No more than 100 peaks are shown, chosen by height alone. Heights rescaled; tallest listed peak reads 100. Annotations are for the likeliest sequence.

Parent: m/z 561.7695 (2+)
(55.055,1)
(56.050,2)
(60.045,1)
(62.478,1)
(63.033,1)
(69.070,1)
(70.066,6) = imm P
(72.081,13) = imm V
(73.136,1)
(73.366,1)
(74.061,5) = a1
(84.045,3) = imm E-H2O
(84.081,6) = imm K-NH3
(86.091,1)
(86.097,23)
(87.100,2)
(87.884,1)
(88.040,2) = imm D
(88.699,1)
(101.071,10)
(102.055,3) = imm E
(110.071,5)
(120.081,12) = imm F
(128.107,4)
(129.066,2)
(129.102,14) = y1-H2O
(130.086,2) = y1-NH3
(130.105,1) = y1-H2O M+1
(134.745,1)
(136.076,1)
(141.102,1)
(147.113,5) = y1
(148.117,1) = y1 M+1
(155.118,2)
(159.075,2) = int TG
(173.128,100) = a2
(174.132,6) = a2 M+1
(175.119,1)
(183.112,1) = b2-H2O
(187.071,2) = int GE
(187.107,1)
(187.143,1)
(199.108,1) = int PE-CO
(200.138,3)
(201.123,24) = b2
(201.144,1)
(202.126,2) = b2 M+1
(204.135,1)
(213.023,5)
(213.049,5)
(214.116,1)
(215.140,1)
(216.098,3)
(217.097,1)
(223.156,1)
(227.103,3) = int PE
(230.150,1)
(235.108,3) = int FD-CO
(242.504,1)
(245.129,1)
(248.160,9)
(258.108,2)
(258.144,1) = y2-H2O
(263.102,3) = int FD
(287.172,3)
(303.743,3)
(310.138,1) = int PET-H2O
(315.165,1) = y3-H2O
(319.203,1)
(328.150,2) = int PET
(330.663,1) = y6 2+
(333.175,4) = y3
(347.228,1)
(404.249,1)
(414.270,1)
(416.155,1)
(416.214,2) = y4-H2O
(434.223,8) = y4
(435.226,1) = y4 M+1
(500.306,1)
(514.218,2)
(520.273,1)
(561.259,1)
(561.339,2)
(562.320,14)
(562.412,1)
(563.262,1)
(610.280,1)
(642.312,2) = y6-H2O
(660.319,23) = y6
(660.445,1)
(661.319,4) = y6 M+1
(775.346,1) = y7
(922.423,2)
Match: TVFDPETGEK
Est. probability: 99%
PTMs: none
Molecular formula: C49H75N11O19
Precursor error: +0.3 ppm
Intensity explained: 66%
Bonds covered: 6 of 9
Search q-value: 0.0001
From protein: DNA-directed RNA polymerase subunit beta' (rpoC, A0A3F3H2A3)
Position in protein: 852-861
Order not fixed by the main ion series: T1-V2, P5-E6, G8-E9

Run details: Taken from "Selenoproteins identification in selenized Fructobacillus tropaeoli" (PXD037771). In terms of species, the sample is from Fructobacillus tropaeoli. Recorded for this sample: strain: CRL 2034; material: cell-free extract; medium: MRSf; time: 24 h growth; extract: size-exclusion chromatography selenium peak fraction, trypsin digest. The sample was digested using trypsin. Data were collected with HCD fragmentation on Q Exactive HF.